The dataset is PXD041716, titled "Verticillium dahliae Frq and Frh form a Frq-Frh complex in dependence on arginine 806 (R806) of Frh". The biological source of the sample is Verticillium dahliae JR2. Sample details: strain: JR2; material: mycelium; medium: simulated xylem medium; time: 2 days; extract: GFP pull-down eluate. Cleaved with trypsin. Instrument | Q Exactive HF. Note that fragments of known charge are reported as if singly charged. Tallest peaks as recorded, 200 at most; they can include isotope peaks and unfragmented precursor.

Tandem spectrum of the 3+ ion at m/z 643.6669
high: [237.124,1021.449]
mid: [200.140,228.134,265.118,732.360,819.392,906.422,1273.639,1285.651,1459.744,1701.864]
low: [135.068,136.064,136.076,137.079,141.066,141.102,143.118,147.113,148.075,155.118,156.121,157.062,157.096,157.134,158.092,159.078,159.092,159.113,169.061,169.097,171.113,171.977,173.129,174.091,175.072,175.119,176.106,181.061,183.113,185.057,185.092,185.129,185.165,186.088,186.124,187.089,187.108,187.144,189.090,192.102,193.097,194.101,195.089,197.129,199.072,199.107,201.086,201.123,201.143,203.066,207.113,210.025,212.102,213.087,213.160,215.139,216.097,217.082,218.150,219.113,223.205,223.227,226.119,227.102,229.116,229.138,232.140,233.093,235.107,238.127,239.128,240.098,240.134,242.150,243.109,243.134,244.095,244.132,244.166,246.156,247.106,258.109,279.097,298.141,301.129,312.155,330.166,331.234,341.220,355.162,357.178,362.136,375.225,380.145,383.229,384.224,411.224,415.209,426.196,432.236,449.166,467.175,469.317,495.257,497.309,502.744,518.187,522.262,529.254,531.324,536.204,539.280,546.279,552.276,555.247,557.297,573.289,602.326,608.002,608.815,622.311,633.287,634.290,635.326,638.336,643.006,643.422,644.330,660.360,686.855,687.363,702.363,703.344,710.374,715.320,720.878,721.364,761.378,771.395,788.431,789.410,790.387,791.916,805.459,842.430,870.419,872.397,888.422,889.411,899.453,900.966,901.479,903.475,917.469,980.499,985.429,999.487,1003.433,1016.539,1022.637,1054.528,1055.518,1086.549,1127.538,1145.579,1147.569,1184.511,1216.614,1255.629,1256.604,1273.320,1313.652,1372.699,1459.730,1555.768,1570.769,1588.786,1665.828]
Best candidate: [+57.0215]-AVLESVGAEVEQERLDK
Estimated confidence: strong, 85%
Also possible: anything else (very weak, 15%)
Mods: carbamidomethylation on the N-terminus
Chemical formula: C81H137N23O31
Theoretical neutral mass: 1927.9851 Da
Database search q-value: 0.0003
From protein: 60S acidic ribosomal protein P2 (BJF96_g7785, A0A2J8BW35)
Residues: 25-41
Observed mass: 1927.979 Da
Labelled peaks:
* 200.140 = a2
* 1273.639 = y11
* 1701.864 = y15
* 228.134 = b2
* 1459.744 = y13
* 1588.786 = y14
* 1016.539 = y8
* 917.469 = y7
* 1145.579 = y9
* 312.155 = int LES-H2O
* 330.166 = int LES
* 686.855 = y12(2+)
* 1570.769 = y14-H2O
* 1216.614 = y10
* 147.113 = y1
* 201.143 = a2 M+1
* 788.431 = y6
* 341.220 = b3
* 258.109 = int GAE
* 531.324 = y4
* 244.132 = y2-H2O
* 899.453 = y7-H2O
* 660.360 = y5
* 1372.699 = y12
* 357.178 = int VEQ
* 900.966 = y16(2+)
* 721.364 = y13-H2O(2+)
* 539.280 = b5-H2O
* 1255.629 = y11-H2O
* 375.225 = y3
* 608.815 = y10(2+)
* 771.395 = y6-NH3
* 229.138 = b2 M+1
* 573.289 = y9(2+)
* 1256.604 = y11-NH3
* 557.297 = b5
* 240.098 = int GAE-H2O
* 842.430 = y15-H2O(2+)